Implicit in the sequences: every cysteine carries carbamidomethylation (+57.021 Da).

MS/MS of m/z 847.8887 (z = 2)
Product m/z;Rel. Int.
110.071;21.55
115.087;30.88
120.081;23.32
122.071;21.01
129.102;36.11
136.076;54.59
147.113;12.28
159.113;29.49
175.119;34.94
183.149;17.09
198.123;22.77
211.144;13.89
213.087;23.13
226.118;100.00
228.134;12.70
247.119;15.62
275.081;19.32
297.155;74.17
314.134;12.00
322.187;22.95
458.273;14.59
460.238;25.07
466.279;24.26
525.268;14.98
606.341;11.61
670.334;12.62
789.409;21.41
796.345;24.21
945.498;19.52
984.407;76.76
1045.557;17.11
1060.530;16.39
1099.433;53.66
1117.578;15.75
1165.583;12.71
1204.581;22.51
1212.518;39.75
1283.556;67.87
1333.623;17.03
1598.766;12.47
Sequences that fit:
1) SVPQALDGMSEEEFR - 0.99
Modifications: none
Precursor mass error: +0.6 ppm
Explained intensity: 41%
Cleavages seen: 7 of 14
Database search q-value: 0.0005
Neutral mass: 1693.763 Da
Explained peaks: {"F immonium": 120.081, "a2": 159.113, "y1": 175.119, "int PQA": 297.155, "y2": 322.187, "int PQALD": 525.268, "y6": 796.345, "y8": 984.407, "y9": 1099.433, "y10": 1212.518, "y11": 1283.556}

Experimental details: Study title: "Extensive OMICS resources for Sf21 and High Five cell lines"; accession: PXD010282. Species listed for the study: Spodoptera frugiperda and Trichoplusia ni. Digestion: trypsin. Where isotope peaks gave a fragment's charge, it was converted to its singly charged m/z.